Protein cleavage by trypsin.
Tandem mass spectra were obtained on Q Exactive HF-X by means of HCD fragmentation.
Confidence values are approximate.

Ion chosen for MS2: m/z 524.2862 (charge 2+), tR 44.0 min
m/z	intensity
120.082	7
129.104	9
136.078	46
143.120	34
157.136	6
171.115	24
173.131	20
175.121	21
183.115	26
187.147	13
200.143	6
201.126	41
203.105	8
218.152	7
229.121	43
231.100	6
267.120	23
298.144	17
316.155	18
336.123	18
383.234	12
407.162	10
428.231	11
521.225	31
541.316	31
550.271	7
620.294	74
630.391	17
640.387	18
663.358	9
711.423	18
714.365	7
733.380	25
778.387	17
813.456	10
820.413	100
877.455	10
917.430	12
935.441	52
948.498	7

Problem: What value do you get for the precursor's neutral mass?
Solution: Taking the proton mass 1.00728 off the m/z and then multiplying by 2 gives 1046.558 Da.

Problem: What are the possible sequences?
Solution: VAVDIM(+15.99)IDR
Conf.: near certain
Other contenders: none

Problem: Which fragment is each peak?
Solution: 143.120 a2; 171.115 b2; 175.121 y1; 550.271 y4; 663.358 y5; 778.387 y6; 813.456 y7-CH4SO; 877.455 y7; 948.498 y8

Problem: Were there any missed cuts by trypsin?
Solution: Zero missed sites.

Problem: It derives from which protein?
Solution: HlyC/CorC family transporter (KII88_06405, A0AB35G0N2, Leuconostoc gelidum), residues 219 to 227 (other genes whose proteins hold it: 1).

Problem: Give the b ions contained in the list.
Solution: b2.